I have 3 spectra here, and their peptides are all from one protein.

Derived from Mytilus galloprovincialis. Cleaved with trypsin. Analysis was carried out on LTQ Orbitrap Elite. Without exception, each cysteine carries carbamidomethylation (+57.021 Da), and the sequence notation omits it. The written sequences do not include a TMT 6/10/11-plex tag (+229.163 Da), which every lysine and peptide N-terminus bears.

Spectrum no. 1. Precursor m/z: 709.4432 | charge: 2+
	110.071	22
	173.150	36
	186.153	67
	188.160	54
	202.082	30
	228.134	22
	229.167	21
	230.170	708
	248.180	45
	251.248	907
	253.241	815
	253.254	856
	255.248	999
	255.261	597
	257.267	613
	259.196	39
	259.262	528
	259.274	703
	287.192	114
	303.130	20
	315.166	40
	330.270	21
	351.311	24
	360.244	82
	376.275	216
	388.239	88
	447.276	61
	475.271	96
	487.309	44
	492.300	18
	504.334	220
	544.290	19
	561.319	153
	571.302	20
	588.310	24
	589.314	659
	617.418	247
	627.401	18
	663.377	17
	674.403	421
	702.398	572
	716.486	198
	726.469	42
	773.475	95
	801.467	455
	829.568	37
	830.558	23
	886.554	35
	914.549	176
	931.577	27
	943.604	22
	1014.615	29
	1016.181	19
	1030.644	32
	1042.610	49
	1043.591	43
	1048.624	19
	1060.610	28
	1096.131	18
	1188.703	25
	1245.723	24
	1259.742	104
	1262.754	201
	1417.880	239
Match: GTSNIVLQK
Match probability: 99%
Peak assignments: 230.170 = whole tag | 259.196 = a_1 | 287.192 = b_1 | 303.130 = int TSN | 315.166 = int SNI | 360.244 = a_2 | 376.275 = y_1 | 388.239 = b_2 | 447.276 = a_3 | 475.271 = b_3 | 487.309 = y_2-NH3 | 504.334 = y_2 | 561.319 = a_4 | 571.302 = b_4-H2O | 589.314 = b_4 | 617.418 = y_3 | 674.403 = a_5 | 702.398 = b_5 | 716.486 = y_4 | 773.475 = a_6 | 801.467 = b_6 | 829.568 = y_5 | 886.554 = a_7 | 914.549 = b_7 | 1014.615 = a_8 | 1030.644 = y_7 | 1042.610 = b_8 | 1417.880 = prec

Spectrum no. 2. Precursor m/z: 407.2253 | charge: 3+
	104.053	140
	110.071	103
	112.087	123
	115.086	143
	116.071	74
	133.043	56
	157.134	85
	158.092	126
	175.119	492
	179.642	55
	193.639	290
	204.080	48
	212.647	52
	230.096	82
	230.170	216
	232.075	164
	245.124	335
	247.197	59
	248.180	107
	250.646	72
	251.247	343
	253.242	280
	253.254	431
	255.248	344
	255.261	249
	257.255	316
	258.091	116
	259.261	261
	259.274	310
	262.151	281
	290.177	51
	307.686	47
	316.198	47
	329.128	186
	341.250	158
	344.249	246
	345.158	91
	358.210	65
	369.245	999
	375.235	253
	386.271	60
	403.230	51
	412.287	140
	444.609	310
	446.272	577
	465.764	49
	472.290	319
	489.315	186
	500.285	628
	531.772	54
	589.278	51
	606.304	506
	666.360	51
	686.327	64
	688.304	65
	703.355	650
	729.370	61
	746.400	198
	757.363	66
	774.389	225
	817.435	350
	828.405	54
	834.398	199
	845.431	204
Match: RMPCAISR
Match probability: 99%
Peak assignments: 104.053 = Imm-M | 112.087 = Imm-R-NH3 | 133.043 = Imm-C(cam) | 158.092 = y_1-NH3 | 175.119 = y_1 | 193.639 = b_1^2 | 204.080 = int CA-CO | 230.096 = int PC-CO | 230.170 = whole tag | 232.075 = int CA | 245.124 = y_2-NH3 | 250.646 = b_2-NH3^2 | 258.091 = int PC | 262.151 = y_2 | 307.686 = b_3^2 | 329.128 = int PCA | 345.158 = int CAI | 358.210 = y_3-NH3 | 375.235 = y_3 | 386.271 = b_1 | 446.272 = y_4 | 489.315 = a_2 | 500.285 = b_2-NH3 | 589.278 = y_5-NH3 | 606.304 = y_5 | 686.327 = y_6-NH3 | 703.355 = y_6 | 746.400 = a_4 | 757.363 = b_4-NH3 | 774.389 = b_4 | 817.435 = a_5 | 828.405 = b_5-NH3 | 834.398 = y_7 | 845.431 = b_5

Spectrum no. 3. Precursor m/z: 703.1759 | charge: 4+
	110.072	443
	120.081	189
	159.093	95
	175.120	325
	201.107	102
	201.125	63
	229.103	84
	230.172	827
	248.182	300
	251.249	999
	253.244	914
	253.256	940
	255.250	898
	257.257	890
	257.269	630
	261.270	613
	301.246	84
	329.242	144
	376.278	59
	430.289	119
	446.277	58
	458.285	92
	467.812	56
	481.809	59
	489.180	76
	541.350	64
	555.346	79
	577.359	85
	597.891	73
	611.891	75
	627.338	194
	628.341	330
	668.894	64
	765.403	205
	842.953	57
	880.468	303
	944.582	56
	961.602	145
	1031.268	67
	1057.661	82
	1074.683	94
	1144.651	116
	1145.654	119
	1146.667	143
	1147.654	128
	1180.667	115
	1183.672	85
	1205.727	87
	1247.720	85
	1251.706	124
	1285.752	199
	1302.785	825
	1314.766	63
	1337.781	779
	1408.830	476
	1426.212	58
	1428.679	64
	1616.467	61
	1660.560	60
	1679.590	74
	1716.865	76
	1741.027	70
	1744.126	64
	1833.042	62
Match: VEKFFLDAVPMLGTKASLR
Match probability: 99%
Peak assignments: 120.081 = Imm-F | 175.120 = y_1 | 230.172 = whole tag | 301.246 = a_1 | 329.242 = b_1 | 430.289 = a_2 | 446.277 = y_4 | 458.285 = b_2 | 481.809 = b_4^2 | 555.346 = b_5^2 | 611.891 = b_6^2 | 944.582 = b_4-H2O | 961.602 = y_7 | 1057.661 = y_8-NH3 | 1074.683 = y_8 | 1205.727 = y_9 | 1285.752 = y_10-NH3 | 1302.785 = y_10 | 1337.781 = b_7 | 1408.830 = b_8

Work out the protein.
Vitellogenin domain-containing protein (MGAL_10B076141, A0A8B6HLJ4).